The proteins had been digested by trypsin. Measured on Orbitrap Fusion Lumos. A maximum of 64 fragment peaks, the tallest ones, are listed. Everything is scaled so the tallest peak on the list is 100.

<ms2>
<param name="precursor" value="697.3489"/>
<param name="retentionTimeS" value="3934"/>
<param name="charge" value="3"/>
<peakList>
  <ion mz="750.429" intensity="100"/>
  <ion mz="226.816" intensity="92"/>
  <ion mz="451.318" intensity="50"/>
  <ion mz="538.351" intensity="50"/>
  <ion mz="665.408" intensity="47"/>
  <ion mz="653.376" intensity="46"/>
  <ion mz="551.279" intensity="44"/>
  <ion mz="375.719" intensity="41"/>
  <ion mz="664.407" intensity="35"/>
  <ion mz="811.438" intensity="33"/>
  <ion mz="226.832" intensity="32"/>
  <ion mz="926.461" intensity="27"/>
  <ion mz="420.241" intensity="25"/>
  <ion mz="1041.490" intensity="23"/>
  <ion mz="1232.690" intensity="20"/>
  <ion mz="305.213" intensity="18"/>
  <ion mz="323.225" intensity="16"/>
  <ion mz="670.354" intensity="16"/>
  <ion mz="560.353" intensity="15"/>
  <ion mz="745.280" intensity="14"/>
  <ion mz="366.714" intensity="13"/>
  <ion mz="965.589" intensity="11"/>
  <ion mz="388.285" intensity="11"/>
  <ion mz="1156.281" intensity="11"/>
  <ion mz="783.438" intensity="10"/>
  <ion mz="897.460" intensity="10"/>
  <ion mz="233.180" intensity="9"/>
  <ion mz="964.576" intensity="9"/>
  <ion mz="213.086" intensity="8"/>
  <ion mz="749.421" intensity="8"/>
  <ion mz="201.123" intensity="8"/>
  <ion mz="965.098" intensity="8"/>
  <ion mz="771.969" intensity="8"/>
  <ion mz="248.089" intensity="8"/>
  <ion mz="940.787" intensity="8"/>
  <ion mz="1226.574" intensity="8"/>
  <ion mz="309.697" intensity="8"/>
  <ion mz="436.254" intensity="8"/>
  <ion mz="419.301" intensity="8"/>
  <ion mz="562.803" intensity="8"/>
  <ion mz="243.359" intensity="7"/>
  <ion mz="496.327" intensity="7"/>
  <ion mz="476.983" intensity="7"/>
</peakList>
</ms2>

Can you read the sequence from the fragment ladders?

The neutral mass calculated from the precursor m/z 697.3489 and charge 3+ is 2089.025 Da.

y ions read from the C-terminal end; the starting point is water plus a proton (19.018):
y1 451.318: +432.300 = K(+304.21)
y2 538.351: +87.033 = S
y3 653.376: +115.025 = D
y4 750.429: +97.053 = P
Whole peptide (MH+) minus the last y ion: 1339.60 = a gap, left open

The b-ion series, read from the N-terminus, with a start of 1.007 (one proton):
b1 420.241: +419.234 = D with the terminal +304.21
b2 551.279: +131.038 = M
b4 811.438: +260.159 = perhaps F + L/I (order unknown)
b5 926.461: +115.023 = D
b6 1041.490: +115.029 = D
b8 1226.574: +185.084 = perhaps A + N, or G + Q (order unknown)

Across the two ladders, b 1226.574 to the complement of y 750.429: 114.04 = N

The steps fix (tmtpro)-DM<260.159>DD<185.084>NPDSK(tmtpro), where a mass stands for residues that they leave open.

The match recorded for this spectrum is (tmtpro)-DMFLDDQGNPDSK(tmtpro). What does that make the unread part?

The gap of 260.159 is FL, calculated 260.152.
The gap of 185.084 is QG, calculated 185.080.
Peptide mass: 2089.028 Da (calculated).

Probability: 0.99
Fragment annotation: 750.429 is y4; 451.318 is y1; 538.351 is y2; 653.376 is y3; 551.279 is b2; 375.719 is y4^2; 811.438 is b4; 926.461 is b5; 420.241 is b1; 1041.490 is b6; 305.213 is tag ion; 670.354 is a3; 366.714 is y4-18^2; 783.438 is a4; 213.086 is int. PD; 1226.574 is b8